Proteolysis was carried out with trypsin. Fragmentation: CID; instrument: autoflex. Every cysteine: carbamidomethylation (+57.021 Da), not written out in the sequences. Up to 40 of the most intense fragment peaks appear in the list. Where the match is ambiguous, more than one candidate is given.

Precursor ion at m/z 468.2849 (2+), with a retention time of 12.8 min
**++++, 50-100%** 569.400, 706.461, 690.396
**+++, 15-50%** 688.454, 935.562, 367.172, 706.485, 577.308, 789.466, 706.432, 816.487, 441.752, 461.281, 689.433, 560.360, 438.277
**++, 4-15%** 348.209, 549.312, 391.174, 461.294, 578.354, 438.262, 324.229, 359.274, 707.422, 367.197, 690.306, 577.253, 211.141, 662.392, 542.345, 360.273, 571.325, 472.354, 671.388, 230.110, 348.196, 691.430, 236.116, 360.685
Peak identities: b2 230.110, PII internal 324.229, b3 367.172, y4 472.354, a5 549.312, y5 569.400, b5 577.308, y6-NH3 689.433, b6 690.396, y6 706.461, b7 789.466, p 935.562
Assignment: TQHPIIVK (very strong, 99%)
Modifications: none
Molecular formula: C43H74N12O11
Error: -5.1 ppm
Bonds covered: 6 of 7
Observed mass: 934.555 Da
Cleavage: one end was not made by the enzyme
Residues whose order the peaks leave open: T1-Q2